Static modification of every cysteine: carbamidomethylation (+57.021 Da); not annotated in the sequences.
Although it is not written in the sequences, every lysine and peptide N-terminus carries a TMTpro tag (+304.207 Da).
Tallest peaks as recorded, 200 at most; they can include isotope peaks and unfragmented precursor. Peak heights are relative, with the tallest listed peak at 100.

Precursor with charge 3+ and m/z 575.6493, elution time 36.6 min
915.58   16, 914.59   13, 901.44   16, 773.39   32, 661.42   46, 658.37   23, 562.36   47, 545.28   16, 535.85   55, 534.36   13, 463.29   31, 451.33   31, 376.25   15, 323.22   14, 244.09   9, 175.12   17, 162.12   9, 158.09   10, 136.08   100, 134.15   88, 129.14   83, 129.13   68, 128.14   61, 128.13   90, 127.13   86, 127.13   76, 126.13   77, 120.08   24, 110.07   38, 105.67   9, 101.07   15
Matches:
1) ASVVYQDLQQGGR 99%
Modifications: only the fixed ones | Chemical formula: C68[13C]7H122N20[15N]2O24 | Calculated mass: 1723.9178 Da | Error: +4.8 ppm | Backbone bonds with an ion: 8 of 12 | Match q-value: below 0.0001 | From protein: Lysophospholipase-like protein 1 (Lyplal1, Q3UFF7) | Residues: 155-167 | Order not fixed by the main ion series: Y5-Q6, Q9-G12
Peak annotations: immonium Q (101.07); tag reporter (126.13); tag reporter (127.13); tag reporter (127.13); tag reporter (128.13); tag reporter (128.14); tag reporter (129.13); tag reporter (129.14); tag reporter (134.15); immonium Y (136.08); y1-NH3 (158.09); y1 (175.12); internal QD (244.09); b1 (376.25); b2 (463.29); a3 (534.36); y5 (545.28); b3 (562.36); y6 (658.37); b4 (661.42); y7 (773.39)

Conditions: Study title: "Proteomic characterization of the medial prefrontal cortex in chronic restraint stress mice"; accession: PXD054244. Taxon: Mus musculus. Sample conditions: material: medial prefrontal cortex. Protein digestion was performed with trypsin. The mass spectrometer used for acquisition was Orbitrap Fusion Lumos.